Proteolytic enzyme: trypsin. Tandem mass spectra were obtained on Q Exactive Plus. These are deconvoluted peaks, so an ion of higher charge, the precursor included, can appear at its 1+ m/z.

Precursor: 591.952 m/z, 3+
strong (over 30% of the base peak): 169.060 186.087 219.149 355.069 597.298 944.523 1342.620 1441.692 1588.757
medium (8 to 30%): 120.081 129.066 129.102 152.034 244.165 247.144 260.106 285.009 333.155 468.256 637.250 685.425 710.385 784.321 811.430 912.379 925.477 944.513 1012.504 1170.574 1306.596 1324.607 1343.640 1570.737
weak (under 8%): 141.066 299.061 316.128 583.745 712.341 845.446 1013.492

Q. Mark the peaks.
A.
  244.165 y2
  468.256 y4
  597.298 y5
  710.385 y6
  811.430 y7
  925.477 y8
  1012.504 y9
  1170.574 y11
  1342.620 y13
  1441.692 y14
  1588.757 y15
  186.087 b2
  333.155 b3
  1306.596 b13
  129.102 y1-H2O
  1324.607 y13-H2O
  712.341 y14-H2O++
  1570.737 y15-H2O
  169.060 b2-NH3
  316.128 b3-NH3
  219.149 internal-FV-CO
  247.144 internal-FV
  120.081 imm(F)

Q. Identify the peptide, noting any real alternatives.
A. GQFVGDGTSNTIESHPK
Confidence: 99%
Lower-ranked matches: nothing close

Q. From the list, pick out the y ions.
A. y2, y4, y5, y6, y7, y8, y9, y11, y13, y14 and y15.

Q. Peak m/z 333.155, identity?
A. Assignment for m/z 333.155: b3, i.e. the first 3 residues (GQF), charge 1+.